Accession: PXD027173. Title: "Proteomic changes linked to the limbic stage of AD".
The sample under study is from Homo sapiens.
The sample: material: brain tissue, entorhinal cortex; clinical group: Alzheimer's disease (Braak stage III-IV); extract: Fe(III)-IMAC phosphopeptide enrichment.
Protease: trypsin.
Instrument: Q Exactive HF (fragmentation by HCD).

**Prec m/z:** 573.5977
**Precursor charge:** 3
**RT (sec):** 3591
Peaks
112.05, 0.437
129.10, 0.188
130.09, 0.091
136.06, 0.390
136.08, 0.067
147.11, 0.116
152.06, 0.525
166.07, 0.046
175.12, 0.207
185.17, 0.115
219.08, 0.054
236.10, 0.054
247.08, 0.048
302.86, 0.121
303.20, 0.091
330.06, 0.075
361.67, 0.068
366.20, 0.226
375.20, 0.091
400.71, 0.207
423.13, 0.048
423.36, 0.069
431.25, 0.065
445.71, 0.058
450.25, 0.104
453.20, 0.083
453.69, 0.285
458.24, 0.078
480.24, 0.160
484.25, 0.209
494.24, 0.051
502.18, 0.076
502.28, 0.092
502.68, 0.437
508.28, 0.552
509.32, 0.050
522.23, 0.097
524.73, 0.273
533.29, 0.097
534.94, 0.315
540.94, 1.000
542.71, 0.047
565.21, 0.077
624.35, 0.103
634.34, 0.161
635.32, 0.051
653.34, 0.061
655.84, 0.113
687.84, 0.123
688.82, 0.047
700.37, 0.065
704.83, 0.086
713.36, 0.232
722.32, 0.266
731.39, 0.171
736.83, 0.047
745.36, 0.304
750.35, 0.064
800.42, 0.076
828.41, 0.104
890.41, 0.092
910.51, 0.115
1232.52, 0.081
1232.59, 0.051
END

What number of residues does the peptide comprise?
The peptide is 15 residues long.

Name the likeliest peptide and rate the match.
1. VIRS[Phospho]ADVS[Phospho]PTTEGVK - 0.99

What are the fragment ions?
129.10 y1-H2O, 130.09 y1-NH3, 147.11 y1, 185.17 a2, 303.20 y3, 361.67 b6²⁺, 366.20 y7²⁺, 400.71 y8-H3PO4²⁺, 445.71 b8-H3PO4²⁺, 450.25 y9-H3PO4²⁺, 494.24 b9-H3PO4²⁺, 509.32 b5-H3PO4, 533.29 y5, 540.94 precursor-H3PO4³⁺, 624.35 b6-H3PO4, 634.34 y6, 704.83 y13-H3PO4²⁺, 722.32 b6, 731.39 y7, 800.42 y8-H3PO4, 890.41 b8-H3PO4

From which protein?
Tripartite motif-containing protein 2 (TRIM2, Q9C040), residues 421 to 435.

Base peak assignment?
m/z 540.94 corresponds to precursor-H3PO4³⁺, i.e. the whole peptide after loss of phosphoric acid.

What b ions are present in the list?
b6.